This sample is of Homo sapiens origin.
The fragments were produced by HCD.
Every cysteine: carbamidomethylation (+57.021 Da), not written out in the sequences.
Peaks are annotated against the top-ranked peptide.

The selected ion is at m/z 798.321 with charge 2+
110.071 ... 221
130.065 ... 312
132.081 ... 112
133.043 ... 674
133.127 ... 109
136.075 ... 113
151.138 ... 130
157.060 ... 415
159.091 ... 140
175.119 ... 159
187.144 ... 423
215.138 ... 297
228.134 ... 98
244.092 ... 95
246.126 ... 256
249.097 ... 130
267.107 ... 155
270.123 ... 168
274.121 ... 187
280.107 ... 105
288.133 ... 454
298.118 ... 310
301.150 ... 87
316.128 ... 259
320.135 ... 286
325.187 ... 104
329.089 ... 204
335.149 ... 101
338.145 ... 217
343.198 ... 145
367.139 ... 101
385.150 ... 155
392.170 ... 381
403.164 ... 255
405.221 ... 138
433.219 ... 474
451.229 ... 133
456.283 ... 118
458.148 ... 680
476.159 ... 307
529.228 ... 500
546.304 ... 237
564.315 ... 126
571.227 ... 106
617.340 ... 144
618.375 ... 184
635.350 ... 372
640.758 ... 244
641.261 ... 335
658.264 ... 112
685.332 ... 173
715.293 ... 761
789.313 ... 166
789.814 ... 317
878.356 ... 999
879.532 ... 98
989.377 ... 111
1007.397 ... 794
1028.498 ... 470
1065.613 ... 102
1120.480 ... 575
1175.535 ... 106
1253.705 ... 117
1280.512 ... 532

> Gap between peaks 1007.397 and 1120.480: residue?
The step is 113.083; leucine or isoleucine (L/I) has residue mass 113.084 and matches it.

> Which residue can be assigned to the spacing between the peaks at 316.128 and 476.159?
The observed gap, 160.031, agrees with the residue mass of cysteine (C) with carbamidomethylation, 160.031.

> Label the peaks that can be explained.
y1 175.12; y2 335.15; y3 392.17; y4 529.23; y5 658.26; y6 715.29; y7 878.36; y8 1007.40; y9 1120.48; y10 1280.51; y10^2 640.76; b2 316.13; b3 476.16; y8-H2O 989.38; b2-H2O 298.12; b3-H2O 458.15; b4-H2O 571.23; a2 288.13; p-H2O^2 789.31; p-NH3^2 789.81; CL-CO internal 246.13; EH-H2O internal 249.10; EH internal 267.11; CL internal 274.12; CLE-H2O internal 385.15; CLE internal 403.16; immonium H 110.07; immonium C(cam) 133.04; immonium Y 136.08; immonium W 159.09; y10^2 M+1 641.26

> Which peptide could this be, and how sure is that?
EWCLEYGEHGCR (0.99)

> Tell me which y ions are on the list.
y1, y2, y3, y4, y5, y6, y7, y8, y9 and y10.

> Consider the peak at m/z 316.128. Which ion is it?
That's b2 at m/z 316.128, in other words the first 2 residues (EW), charge 1+.